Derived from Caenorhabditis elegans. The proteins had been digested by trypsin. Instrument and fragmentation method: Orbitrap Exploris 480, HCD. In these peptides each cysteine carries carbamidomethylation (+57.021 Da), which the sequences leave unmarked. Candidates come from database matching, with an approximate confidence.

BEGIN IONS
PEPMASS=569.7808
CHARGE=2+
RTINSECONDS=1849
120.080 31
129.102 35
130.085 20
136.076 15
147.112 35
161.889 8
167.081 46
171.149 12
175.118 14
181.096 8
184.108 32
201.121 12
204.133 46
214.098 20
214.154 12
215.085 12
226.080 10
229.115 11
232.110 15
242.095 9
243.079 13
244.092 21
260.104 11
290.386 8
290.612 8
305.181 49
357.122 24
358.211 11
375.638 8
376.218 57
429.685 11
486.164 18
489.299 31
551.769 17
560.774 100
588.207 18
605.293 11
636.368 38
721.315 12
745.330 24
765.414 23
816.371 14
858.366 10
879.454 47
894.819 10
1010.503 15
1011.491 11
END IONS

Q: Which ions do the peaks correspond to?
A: imm F 120.080 | y1-H2O 129.102 | y1-NH3 130.085 | y1 147.112 | y2 204.133 | internal NE-H2O 226.080 | a2 232.110 | b2-H2O 242.095 | b2-NH3 243.079 | internal NE 244.092 | b2 260.104 | y3 305.181 | b3-NH3 357.122 | y4-H2O 358.211 | y4 376.218 | b4-NH3 486.164 | y5 489.299 | precursor-H2O++ 560.774 | y6 636.368 | b6-H2O 745.330 | y7 765.414 | b7-H2O 816.371 | y8 879.454 | y9 1010.503

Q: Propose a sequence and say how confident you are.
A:
#1 QMNEFLATGK (prob. 0.99)

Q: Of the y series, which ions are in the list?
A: y1, y2, y3, y4, y5, y6, y7, y8 and y9.

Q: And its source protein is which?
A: Arginyl-tRNA--protein transferase 1 (ate-1, P90914), residues 124 to 133.